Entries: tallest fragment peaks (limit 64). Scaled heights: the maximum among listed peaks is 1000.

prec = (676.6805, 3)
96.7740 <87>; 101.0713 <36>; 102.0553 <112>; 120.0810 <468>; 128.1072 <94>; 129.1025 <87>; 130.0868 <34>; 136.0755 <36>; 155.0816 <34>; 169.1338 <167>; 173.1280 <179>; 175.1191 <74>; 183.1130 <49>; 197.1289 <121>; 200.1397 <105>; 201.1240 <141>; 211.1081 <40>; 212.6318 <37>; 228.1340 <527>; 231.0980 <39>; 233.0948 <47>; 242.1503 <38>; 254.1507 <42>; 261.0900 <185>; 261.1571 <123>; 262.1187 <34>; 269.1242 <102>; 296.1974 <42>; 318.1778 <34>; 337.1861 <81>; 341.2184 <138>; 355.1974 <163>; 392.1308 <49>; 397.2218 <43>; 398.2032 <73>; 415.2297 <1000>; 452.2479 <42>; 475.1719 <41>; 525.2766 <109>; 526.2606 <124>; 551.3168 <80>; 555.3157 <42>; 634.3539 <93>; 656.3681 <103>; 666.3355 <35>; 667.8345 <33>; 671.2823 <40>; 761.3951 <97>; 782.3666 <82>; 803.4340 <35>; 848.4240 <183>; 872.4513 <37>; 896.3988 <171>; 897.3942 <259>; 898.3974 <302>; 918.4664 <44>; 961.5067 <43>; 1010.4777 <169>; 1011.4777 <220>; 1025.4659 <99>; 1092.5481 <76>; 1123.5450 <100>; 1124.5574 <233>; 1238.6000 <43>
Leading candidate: VTPVGTPVTEEDFLQPGNK
How sure: highly likely
Chemical formula: C90H142N22O31 | Mass error: -0.7 ppm | Share of listed intensity explained: 44% | Cleavages seen: 8 of 18 | Organism: Escherichia coli | Order not shown by the fragments: V1-T2, P3-T6, P7-E11, L14-Q15, N18-K19
Peak labels: [(101.0713, "immonium Q"), (102.0553, "immonium E"), (120.0810, "immonium F"), (129.1025, "y1-H2O"), (130.0868, "y1-NH3"), (173.1280, "a2"), (183.1130, "b2-H2O"), (201.1240, "b2"), (254.1507, "internal PVG"), (261.1571, "y2"), (269.1242, "internal PGN"), (318.1778, "y3"), (355.1974, "internal TPVG"), (397.2218, "y4-H2O"), (398.2032, "y4-NH3"), (415.2297, "y4"), (452.2479, "internal PVGTP"), (526.2606, "y5-NH3"), (551.3168, "internal PVGTPV"), (555.3157, "b6"), (634.3539, "b7-H2O"), (656.3681, "y6"), (803.4340, "y7"), (918.4664, "y8"), (1092.5481, "b11-H2O")]

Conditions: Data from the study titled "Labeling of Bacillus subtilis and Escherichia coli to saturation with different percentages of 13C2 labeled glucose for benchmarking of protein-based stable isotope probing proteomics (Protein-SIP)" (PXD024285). The study covers Escherichia coli and Bacillus subtilis subsp. subtilis 6051-HGW. The sample: strain: K12; material: cells; medium: M9 minimal medium with glucose; treatment: glucose-2-13C labeling; dose: 0% 13C2 glucose (natural abundance). The proteins were cleaved with trypsin. Mass spectrometer Q Exactive Plus, fragmentation HCD.